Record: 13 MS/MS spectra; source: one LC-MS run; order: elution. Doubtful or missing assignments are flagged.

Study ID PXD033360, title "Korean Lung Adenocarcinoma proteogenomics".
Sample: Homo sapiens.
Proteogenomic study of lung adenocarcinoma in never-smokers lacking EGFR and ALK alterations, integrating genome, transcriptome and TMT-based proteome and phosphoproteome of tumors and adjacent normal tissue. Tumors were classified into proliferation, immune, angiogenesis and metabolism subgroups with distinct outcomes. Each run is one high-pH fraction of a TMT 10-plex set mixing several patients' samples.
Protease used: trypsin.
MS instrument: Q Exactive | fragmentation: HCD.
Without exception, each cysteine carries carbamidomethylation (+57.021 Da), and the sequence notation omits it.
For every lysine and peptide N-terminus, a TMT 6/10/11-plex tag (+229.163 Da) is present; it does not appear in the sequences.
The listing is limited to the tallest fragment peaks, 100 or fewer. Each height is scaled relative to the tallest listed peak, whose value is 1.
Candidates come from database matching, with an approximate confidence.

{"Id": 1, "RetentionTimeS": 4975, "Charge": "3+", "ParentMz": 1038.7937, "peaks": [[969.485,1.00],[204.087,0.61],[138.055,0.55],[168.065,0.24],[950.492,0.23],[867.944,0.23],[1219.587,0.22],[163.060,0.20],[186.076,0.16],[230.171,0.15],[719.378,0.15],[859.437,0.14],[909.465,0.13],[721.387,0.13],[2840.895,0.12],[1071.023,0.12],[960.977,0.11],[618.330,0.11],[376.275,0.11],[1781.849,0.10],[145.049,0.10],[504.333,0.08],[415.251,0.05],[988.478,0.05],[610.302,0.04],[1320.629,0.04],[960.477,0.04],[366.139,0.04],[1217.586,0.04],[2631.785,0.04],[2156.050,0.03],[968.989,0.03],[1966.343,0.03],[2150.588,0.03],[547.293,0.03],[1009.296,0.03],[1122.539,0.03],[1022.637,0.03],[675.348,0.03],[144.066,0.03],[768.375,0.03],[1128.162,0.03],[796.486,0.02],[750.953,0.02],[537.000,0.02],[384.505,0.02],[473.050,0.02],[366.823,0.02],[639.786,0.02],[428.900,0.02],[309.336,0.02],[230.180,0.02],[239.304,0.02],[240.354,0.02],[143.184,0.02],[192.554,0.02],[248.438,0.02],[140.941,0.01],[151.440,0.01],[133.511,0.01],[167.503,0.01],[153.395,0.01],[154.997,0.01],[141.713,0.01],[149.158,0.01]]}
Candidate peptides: {"N[+1378.4757]ATPGDTGAGCQK at M+1": "90%"}
Taxon: Homo sapiens
Residues the ladder does not order: N1-A2, G5-D6, T7-A9, G10-C11
Peak annotations:
  376.275 y1
  504.333 y2
  721.387 y4
  950.492 y7
  1122.539 y9
  1219.587 y10
  610.302 y10 2+
  1320.629 y11
  415.251 b2
  768.375 b6-NH3
  138.055 HexNAc fragment oxonium
  144.066 HexNAc fragment oxonium
  168.065 HexNAc-2H2O oxonium
  186.076 HexNAc-H2O oxonium
  204.087 HexNAc oxonium
  366.139 HexHexNAc oxonium
  867.944 Y0 2+
  969.485 Y1 2+
  1071.023 Y2 2+
  230.171 whole tag

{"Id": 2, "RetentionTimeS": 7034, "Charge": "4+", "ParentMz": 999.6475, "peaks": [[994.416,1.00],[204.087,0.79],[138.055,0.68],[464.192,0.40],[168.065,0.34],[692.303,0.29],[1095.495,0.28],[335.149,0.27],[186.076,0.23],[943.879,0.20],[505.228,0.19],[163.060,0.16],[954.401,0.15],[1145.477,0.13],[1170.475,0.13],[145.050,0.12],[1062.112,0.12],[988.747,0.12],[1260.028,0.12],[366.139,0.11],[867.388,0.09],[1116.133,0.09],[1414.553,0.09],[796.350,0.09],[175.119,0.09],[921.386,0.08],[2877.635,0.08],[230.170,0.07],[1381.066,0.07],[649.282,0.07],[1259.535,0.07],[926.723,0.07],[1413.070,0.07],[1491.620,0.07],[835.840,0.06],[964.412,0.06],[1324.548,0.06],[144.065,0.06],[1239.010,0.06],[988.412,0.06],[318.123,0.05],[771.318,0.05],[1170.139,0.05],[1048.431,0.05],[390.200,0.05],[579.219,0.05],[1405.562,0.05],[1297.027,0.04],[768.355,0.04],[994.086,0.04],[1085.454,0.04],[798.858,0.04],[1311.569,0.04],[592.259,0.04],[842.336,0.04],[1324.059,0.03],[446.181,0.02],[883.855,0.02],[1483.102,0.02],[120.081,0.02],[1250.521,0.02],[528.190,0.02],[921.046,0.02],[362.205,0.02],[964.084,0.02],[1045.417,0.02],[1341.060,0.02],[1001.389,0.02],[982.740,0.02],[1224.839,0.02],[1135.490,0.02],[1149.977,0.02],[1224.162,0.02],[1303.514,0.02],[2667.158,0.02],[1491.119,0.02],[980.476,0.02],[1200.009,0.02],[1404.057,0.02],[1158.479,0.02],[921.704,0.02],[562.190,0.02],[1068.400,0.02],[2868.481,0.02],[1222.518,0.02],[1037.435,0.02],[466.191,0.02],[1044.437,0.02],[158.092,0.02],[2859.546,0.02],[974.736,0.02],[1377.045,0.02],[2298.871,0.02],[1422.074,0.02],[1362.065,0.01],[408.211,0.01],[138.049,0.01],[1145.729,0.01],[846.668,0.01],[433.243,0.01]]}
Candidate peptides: {"CDSGFALDSEERN[+1216.4229]CTDIDECR at M+1": "90%"}
Taxon: Homo sapiens
Residues the ladder does not order: S9-E10, E11-R12, C14-D16
Peak annotations:
  175.119 y1
  335.149 y2
  464.192 y3
  579.219 y4
  692.303 y5
  1068.400 y8
  842.336 y13 2+
  390.200 b1
  505.228 b2
  592.259 b3
  649.282 b4
  796.350 b5
  867.388 b6
  980.476 b7
  1095.495 b8
  1311.569 b10
  798.858 b12 2+
  1222.518 b19 2+
  158.092 y1-NH3
  318.123 y2-NH3
  446.181 y3-H2O
  562.190 y4-NH3
  362.205 a1
  768.355 a5
  138.055 HexNAc fragment oxonium
  144.065 HexNAc fragment oxonium
  168.065 HexNAc-2H2O oxonium
  186.076 HexNAc-H2O oxonium
  204.087 HexNAc oxonium
  366.139 HexHexNAc oxonium
  528.190 Hex2HexNAc oxonium
  926.723 Y0 3+
  994.416 Y1 3+
  1062.112 Y2 3+
  1116.133 Y3 3+
  1170.139 Y4 3+
  1224.162 Y5 3+
  1491.119 Y1 2+
  120.081 imm F
  230.170 whole tag
  1170.475 Y4 3+ M+1
  1491.620 Y1 2+ M+1

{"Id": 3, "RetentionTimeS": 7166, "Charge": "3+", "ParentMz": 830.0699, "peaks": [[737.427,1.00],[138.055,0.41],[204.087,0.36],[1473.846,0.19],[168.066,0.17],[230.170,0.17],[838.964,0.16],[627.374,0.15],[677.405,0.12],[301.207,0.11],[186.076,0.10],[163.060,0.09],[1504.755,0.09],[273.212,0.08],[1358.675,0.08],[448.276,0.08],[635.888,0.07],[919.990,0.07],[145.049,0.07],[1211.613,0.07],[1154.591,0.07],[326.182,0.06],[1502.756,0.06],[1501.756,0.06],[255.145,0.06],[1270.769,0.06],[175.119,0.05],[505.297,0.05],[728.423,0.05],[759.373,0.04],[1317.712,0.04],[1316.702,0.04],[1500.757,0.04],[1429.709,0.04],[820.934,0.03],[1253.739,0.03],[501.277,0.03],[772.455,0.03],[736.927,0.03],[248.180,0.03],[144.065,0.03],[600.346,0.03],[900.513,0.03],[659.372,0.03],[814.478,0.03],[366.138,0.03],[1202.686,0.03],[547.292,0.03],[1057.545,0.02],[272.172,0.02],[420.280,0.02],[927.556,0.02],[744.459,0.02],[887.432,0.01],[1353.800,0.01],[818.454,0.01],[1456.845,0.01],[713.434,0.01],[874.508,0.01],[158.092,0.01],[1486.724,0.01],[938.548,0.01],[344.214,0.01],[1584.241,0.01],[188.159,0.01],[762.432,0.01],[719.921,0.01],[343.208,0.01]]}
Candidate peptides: {"N[+1216.4229]ITIVTGAPR at M+1": "90%"}
Taxon: Homo sapiens
Residues the ladder does not order: T6-G7
Peak annotations:
  175.119 y1
  272.172 y2
  343.208 y3
  501.277 y5
  600.346 y6
  713.434 y7
  814.478 y8
  927.556 y9
  344.214 b1
  158.092 y1-NH3
  255.145 y2-NH3
  326.182 y3-NH3
  138.055 HexNAc fragment oxonium
  144.065 HexNAc fragment oxonium
  168.066 HexNAc-2H2O oxonium
  186.076 HexNAc-H2O oxonium
  204.087 HexNAc oxonium
  366.138 HexHexNAc oxonium
  635.888 Y0 2+
  737.427 Y1 2+
  838.964 Y2 2+
  919.990 Y3 2+
  1270.769 Y0
  1473.846 Y1
  230.170 whole tag

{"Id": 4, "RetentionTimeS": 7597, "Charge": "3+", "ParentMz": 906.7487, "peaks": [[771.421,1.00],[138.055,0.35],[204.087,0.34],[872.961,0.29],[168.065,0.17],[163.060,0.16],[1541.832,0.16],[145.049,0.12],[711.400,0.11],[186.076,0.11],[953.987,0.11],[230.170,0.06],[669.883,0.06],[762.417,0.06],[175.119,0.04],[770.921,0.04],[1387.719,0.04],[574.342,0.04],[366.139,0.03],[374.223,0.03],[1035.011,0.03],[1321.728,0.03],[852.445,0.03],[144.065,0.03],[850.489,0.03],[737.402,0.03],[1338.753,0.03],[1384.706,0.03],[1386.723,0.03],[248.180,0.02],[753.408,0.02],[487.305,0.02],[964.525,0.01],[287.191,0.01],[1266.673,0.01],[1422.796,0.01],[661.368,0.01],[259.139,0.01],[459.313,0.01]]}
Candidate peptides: {"GSLSYLN[+1378.4757]VTR at M+1": "90%"}
Taxon: Homo sapiens
Residues the ladder does not order: V8-T9
Peak annotations:
  175.119 y1
  852.445 y7
  287.191 b1
  374.223 b2
  487.305 b3
  574.342 b4
  737.402 b5
  850.489 b6
  964.525 b7
  259.139 y2-NH3
  459.313 a3
  138.055 HexNAc fragment oxonium
  144.065 HexNAc fragment oxonium
  168.065 HexNAc-2H2O oxonium
  186.076 HexNAc-H2O oxonium
  204.087 HexNAc oxonium
  366.139 HexHexNAc oxonium
  669.883 Y0 2+
  771.421 Y1 2+
  872.961 Y2 2+
  953.987 Y3 2+
  1035.011 Y4 2+
  1338.753 Y0
  1541.832 Y1
  230.170 whole tag

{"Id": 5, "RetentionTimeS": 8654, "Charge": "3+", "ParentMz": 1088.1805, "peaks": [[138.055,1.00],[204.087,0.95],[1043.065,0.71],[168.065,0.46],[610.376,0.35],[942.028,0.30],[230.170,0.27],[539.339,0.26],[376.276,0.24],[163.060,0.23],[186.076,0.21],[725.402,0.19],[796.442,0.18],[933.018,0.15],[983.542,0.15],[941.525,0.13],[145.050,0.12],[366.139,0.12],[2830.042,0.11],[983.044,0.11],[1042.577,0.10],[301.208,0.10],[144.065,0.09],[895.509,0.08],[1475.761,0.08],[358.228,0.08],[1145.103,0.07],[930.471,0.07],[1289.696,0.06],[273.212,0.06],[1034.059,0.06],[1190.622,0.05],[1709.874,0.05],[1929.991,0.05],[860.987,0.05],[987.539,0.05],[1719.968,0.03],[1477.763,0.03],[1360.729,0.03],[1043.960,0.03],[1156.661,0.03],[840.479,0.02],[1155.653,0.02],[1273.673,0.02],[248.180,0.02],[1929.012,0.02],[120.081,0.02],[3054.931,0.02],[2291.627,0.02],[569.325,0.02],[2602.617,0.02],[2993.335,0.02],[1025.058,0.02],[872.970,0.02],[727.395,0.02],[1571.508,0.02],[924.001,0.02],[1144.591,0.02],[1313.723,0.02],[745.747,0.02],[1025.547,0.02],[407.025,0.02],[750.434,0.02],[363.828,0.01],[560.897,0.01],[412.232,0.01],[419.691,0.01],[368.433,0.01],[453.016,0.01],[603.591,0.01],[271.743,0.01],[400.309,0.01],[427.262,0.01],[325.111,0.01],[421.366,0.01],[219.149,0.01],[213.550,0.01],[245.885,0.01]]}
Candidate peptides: {"AGPN[+1378.4757]GTLFVADAYK at M+2": "90%"}
Taxon: Homo sapiens
Residues the ladder does not order: P3-N4, G5-T6
Peak annotations:
  376.276 y1
  539.339 y2
  610.376 y3
  725.402 y4
  796.442 y5
  895.509 y6
  1042.577 y7
  1155.653 y8
  1313.723 y10
  301.208 b1
  358.228 b2
  569.325 b4
  727.395 b6
  840.479 b7
  987.539 b8
  1025.547 y7-NH3
  273.212 a1
  138.055 HexNAc fragment oxonium
  144.065 HexNAc fragment oxonium
  168.065 HexNAc-2H2O oxonium
  186.076 HexNAc-H2O oxonium
  204.087 HexNAc oxonium
  366.139 HexHexNAc oxonium
  941.525 Y0 2+
  1043.065 Y1 2+
  120.081 imm F
  230.170 whole tag
  942.028 Y0 2+ M+1
  1156.661 y8 M+1

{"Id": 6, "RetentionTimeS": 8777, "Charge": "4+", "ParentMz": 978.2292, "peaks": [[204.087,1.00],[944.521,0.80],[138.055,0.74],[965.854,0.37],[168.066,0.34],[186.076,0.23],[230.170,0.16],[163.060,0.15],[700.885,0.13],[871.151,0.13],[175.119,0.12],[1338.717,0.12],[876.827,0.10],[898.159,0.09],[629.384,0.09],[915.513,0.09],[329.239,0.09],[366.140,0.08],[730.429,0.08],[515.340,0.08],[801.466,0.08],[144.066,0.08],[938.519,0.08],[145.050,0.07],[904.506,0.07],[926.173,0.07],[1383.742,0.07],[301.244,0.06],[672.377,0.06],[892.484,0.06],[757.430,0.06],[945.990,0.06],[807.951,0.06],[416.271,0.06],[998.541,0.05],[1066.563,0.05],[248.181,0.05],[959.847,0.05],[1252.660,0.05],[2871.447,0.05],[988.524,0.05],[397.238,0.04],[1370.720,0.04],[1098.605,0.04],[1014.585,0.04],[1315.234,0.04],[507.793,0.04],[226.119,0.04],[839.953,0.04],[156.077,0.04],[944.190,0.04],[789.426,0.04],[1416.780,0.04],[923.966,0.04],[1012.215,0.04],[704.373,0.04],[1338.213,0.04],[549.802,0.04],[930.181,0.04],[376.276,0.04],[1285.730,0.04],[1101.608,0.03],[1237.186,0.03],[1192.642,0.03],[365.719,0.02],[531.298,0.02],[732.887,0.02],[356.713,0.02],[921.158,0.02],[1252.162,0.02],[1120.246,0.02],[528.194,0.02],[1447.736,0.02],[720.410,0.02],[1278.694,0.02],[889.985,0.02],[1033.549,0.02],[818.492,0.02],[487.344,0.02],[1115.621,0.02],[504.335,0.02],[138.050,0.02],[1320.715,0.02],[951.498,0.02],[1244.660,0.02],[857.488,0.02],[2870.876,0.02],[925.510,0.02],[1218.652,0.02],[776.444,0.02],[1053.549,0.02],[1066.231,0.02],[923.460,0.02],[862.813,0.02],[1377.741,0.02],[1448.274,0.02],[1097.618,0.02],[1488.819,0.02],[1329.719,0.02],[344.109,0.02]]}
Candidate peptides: {"VSVNTAN[+1216.4229]VTLGPQLM[+15.9949]EVTVYRR at M+1": "90%"}
Taxon: Homo sapiens
Residues the ladder does not order: P12-E16, V17-R21
Peak annotations:
  175.119 y1
  397.238 y6 2+
  704.373 y11 2+
  732.887 y12 2+
  789.426 y13 2+
  839.953 y14 2+
  329.239 b1
  416.271 b2
  515.340 b3
  629.384 b4
  730.429 b5
  801.466 b6
  915.513 b7
  1014.585 b8
  1115.621 b9
  1285.730 b11
  776.444 y6-NH3
  904.506 y7-H2O
  672.377 y11-CH4SO 2+
  1447.736 y12-NH3
  700.885 y12-CH4SO 2+
  757.430 y13-CH4SO 2+
  807.951 y14-CH4SO 2+
  1097.618 b9-H2O
  1098.605 b9-NH3
  301.244 a1
  487.344 a3
  138.055 HexNAc fragment oxonium
  144.066 HexNAc fragment oxonium
  168.066 HexNAc-2H2O oxonium
  186.076 HexNAc-H2O oxonium
  204.087 HexNAc oxonium
  366.140 HexHexNAc oxonium
  528.194 Hex2HexNAc oxonium
  898.159 Y0 3+
  965.854 Y1 3+
  1033.549 Y2 3+
  1448.274 Y1 2+
  226.119 int(PQ)
  230.170 whole tag

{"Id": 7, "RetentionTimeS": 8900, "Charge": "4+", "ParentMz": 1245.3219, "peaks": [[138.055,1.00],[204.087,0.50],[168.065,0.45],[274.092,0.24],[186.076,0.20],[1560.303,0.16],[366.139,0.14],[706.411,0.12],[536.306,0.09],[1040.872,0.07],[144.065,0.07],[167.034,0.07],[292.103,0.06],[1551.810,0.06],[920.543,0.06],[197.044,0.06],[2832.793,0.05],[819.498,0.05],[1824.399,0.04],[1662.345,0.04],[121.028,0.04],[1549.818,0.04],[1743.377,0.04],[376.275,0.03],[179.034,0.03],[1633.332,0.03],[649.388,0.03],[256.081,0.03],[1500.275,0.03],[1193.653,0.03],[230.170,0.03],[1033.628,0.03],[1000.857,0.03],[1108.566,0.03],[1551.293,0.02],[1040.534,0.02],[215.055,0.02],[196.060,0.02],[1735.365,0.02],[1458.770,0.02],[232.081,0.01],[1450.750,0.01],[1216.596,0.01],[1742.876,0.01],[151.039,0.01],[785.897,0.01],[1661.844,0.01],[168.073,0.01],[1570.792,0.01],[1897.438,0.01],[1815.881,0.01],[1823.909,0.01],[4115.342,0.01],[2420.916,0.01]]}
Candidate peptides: no peptide assigned

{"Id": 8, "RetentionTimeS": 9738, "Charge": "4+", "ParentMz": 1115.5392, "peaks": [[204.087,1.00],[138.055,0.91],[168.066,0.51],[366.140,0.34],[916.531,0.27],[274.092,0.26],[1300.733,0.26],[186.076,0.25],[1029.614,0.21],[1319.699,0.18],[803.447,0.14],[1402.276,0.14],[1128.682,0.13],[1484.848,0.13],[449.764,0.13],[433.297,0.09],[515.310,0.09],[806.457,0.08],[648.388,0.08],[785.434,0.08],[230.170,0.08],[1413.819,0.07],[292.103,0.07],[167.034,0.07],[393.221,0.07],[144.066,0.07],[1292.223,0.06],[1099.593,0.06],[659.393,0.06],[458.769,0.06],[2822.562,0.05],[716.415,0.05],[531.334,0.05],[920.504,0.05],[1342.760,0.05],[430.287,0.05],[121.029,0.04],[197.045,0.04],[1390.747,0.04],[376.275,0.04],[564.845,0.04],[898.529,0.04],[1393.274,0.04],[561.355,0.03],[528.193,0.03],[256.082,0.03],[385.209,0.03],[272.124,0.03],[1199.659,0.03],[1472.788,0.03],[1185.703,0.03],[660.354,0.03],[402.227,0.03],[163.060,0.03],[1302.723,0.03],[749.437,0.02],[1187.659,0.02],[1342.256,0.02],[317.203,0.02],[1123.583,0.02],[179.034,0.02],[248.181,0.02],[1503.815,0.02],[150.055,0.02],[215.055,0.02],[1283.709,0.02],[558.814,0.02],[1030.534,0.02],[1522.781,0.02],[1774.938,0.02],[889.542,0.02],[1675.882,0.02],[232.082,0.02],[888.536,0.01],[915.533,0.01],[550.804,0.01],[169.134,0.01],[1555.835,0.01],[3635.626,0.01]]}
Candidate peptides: {"SLTQGSLIVGDLAPVNGTSQGK, glycosylated (about 1858 Da of glycan, composition uncertain), taking the precursor as the M+1 isotope peak": "90%"}
Peak annotations:
  376.275 y1
  433.297 y2
  561.355 y3
  648.388 y4
  749.437 y5
  806.457 y6
  920.504 y7
  558.814 y9 2+
  1187.659 y10
  1472.788 y13
  317.203 b1
  430.287 b2
  531.334 b3
  659.393 b4
  716.415 b5
  803.447 b6
  916.531 b7
  1029.614 b8
  1128.682 b9
  1185.703 b10
  1300.733 b11
  1413.819 b12
  1484.848 b13
  1099.593 y9-NH3
  785.434 b6-H2O
  898.529 b7-H2O
  1283.709 b11-NH3
  888.536 a7
  138.055 HexNAc fragment oxonium
  144.066 HexNAc fragment oxonium
  168.066 HexNAc-2H2O oxonium
  186.076 HexNAc-H2O oxonium
  204.087 HexNAc oxonium
  366.140 HexHexNAc oxonium
  528.193 Hex2HexNAc oxonium
  1402.276 Y1 2+
  1503.815 Y2 2+
  272.124 int(VGD)
  385.209 int(IVGD)
  230.170 whole tag

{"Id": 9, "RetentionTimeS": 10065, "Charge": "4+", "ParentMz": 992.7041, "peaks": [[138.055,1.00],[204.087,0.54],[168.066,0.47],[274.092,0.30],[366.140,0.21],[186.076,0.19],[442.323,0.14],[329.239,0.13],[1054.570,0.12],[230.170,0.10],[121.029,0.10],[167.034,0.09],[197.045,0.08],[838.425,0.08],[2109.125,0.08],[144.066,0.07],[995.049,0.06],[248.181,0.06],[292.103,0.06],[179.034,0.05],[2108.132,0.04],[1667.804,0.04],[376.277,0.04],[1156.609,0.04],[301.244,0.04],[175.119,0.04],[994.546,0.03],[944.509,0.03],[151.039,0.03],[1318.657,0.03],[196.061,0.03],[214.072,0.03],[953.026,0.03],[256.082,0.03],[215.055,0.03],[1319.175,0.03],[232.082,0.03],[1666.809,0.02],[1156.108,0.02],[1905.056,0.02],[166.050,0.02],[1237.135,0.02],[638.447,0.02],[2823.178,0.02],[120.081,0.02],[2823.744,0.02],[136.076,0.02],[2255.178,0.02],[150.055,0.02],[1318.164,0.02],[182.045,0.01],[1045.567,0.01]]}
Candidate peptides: {"VLPVNVTDYCQLVR, glycosylated (about 2061 Da of glycan, composition uncertain), taking the precursor as the M+2 isotope peak": "90%"}
Peak annotations:
  175.119 y1
  838.425 y6
  329.239 b1
  442.323 b2
  638.447 b4
  301.244 a1
  138.055 HexNAc fragment oxonium
  144.066 HexNAc fragment oxonium
  168.066 HexNAc-2H2O oxonium
  186.076 HexNAc-H2O oxonium
  204.087 HexNAc oxonium
  366.140 HexHexNAc oxonium
  953.026 Y0 2+
  1054.570 Y1 2+
  1156.108 Y2 2+
  1237.135 Y3 2+
  1318.164 Y4 2+
  1905.056 Y0
  2108.132 Y1
  136.076 imm Y
  230.170 whole tag
  1156.609 Y2 2+ M+1
  1318.657 Y4 2+ M+1
  2109.125 Y1 M+1

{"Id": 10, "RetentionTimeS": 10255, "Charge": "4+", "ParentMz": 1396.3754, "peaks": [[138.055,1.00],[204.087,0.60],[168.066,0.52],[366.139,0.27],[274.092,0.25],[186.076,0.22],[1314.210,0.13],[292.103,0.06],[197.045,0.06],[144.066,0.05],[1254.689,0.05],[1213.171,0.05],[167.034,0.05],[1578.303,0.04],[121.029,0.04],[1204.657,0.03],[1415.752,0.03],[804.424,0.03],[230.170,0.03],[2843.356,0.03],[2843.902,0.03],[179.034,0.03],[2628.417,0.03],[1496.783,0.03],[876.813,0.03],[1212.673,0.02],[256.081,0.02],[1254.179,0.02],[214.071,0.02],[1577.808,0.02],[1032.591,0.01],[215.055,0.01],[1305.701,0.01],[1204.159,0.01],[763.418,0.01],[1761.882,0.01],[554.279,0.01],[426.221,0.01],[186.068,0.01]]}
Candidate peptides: {"LGSFEGLVNLTFIHLQHNR, glycosylated (about 3156 Da of glycan, composition uncertain), taking the precursor as the M+2 isotope peak": "90%"}
Peak annotations:
  426.221 y3
  554.279 y4
  804.424 y6
  763.418 b5
  1032.591 b8
  138.055 HexNAc fragment oxonium
  144.066 HexNAc fragment oxonium
  168.066 HexNAc-2H2O oxonium
  186.076 HexNAc-H2O oxonium
  204.087 HexNAc oxonium
  366.139 HexHexNAc oxonium
  1212.673 Y0 2+
  1314.210 Y1 2+
  1415.752 Y2 2+
  1496.783 Y3 2+
  1577.808 Y4 2+
  230.170 whole tag
  1213.171 Y0 2+ M+1
  1578.303 Y4 2+ M+1

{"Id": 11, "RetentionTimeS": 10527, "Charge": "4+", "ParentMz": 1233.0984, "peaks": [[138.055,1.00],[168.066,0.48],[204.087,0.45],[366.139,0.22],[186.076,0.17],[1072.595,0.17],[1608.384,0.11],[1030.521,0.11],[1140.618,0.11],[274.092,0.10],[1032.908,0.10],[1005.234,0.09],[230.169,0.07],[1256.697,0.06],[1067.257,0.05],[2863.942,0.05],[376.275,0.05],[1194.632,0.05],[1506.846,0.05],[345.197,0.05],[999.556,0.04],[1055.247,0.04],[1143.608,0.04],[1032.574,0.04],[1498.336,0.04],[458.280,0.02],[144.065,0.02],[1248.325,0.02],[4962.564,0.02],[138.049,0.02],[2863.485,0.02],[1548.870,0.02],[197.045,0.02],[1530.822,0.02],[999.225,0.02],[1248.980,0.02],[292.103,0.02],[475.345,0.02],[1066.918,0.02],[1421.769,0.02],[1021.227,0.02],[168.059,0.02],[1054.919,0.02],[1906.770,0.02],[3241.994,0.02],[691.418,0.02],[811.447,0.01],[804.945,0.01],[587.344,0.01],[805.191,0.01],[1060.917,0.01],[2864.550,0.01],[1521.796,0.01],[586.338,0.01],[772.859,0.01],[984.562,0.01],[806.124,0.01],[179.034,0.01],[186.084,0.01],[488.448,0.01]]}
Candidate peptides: {"DLQSLEDILHQVENKTSEVK, glycosylated (about 1915 Da of glycan, composition uncertain), taking the precursor as the M+2 isotope peak": "90%"}
Peak annotations:
  376.275 y1
  475.345 y2
  691.418 y4
  345.197 b1
  458.280 b2
  586.338 b3
  1030.521 b7
  1143.608 b8
  1256.697 b9
  1521.796 b11
  138.055 HexNAc fragment oxonium
  144.065 HexNAc fragment oxonium
  168.066 HexNAc-2H2O oxonium
  186.076 HexNAc-H2O oxonium
  204.087 HexNAc oxonium
  366.139 HexHexNAc oxonium
  1072.595 Y1 3+
  1248.325 Y4 3+
  1506.846 Y0 2+
  1608.384 Y1 2+
  230.169 whole tag

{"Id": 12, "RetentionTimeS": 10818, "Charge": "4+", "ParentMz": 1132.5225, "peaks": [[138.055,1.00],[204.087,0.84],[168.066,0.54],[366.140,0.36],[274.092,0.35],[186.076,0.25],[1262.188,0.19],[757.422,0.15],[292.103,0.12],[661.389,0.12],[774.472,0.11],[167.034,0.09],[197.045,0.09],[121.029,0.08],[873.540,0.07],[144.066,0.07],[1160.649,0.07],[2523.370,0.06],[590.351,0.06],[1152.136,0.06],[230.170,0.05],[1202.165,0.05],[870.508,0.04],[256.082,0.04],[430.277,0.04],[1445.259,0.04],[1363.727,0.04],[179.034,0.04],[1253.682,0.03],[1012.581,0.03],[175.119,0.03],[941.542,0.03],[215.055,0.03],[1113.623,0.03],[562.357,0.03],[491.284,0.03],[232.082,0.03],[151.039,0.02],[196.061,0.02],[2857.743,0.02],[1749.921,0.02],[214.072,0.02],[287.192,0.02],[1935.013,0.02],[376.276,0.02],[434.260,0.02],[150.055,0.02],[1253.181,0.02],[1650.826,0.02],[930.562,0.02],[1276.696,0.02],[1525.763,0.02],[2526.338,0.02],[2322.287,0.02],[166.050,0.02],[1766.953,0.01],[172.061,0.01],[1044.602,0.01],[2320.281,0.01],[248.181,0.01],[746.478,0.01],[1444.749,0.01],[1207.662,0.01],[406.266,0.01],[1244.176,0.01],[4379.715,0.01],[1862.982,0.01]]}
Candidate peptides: {"GFGVAIVGN[+2204.7724]YTAALPTEAALR at M+2": "90%"}
Taxon: Homo sapiens
Residues the ladder does not order: P15-E17, A18-L20
Peak annotations:
  175.119 y1
  430.277 y4
  757.422 y7
  870.508 y8
  941.542 y9
  1012.581 y10
  1113.623 y11
  1276.696 y12
  287.192 b1
  434.260 b2
  491.284 b3
  590.351 b4
  661.389 b5
  774.472 b6
  873.540 b7
  930.562 b8
  1044.602 b9
  1207.662 b10
  406.266 a2
  562.357 a4
  746.478 a6
  138.055 HexNAc fragment oxonium
  144.066 HexNAc fragment oxonium
  168.066 HexNAc-2H2O oxonium
  186.076 HexNAc-H2O oxonium
  204.087 HexNAc oxonium
  274.092 NeuAc-H2O oxonium
  292.103 NeuAc oxonium
  366.140 HexHexNAc oxonium
  1160.649 Y0 2+
  1262.188 Y1 2+
  1363.727 Y2 2+
  1444.749 Y3 2+
  2320.281 Y0
  2523.370 Y1
  230.170 whole tag
  1445.259 Y3 2+ M+1

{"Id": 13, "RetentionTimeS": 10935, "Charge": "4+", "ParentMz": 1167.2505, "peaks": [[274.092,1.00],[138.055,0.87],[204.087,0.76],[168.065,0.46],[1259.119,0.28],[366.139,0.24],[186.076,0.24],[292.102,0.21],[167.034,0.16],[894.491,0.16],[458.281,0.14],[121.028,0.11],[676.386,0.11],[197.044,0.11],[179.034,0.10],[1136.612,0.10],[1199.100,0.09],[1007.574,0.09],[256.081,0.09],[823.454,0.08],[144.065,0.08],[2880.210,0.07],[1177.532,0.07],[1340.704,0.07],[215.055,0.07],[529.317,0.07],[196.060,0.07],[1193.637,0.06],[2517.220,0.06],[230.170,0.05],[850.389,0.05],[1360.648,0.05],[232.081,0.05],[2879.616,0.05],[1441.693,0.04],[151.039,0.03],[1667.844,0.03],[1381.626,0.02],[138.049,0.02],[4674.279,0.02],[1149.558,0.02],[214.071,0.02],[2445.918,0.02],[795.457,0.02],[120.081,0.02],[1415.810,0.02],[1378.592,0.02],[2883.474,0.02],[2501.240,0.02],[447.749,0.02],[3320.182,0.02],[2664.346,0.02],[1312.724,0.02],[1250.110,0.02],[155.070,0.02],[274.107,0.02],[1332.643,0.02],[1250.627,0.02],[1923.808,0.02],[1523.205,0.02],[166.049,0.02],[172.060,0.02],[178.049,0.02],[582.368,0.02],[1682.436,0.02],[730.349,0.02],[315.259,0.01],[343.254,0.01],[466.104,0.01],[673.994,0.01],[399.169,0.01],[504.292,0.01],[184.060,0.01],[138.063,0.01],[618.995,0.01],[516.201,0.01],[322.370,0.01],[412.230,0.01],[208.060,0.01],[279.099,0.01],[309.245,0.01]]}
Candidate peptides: {"LDAFFALEGFPTEPNSSSR carrying about 2352 Da of N-glycan of unsettled composition": "90%"}
Peak annotations:
  343.254 b1
  458.281 b2
  529.317 b3
  676.386 b4
  823.454 b5
  894.491 b6
  1007.574 b7
  1136.612 b8
  1193.637 b9
  1340.704 b10
  1667.844 b13
  315.259 a1
  795.457 a5
  138.055 HexNAc fragment oxonium
  144.065 HexNAc fragment oxonium
  168.065 HexNAc-2H2O oxonium
  186.076 HexNAc-H2O oxonium
  204.087 HexNAc oxonium
  274.092 NeuAc-H2O oxonium
  292.102 NeuAc oxonium
  366.139 HexHexNAc oxonium
  1259.119 Y1 2+
  1360.648 Y2 2+
  1441.693 Y3 2+
  2517.220 Y1
  120.081 imm F
  230.170 whole tag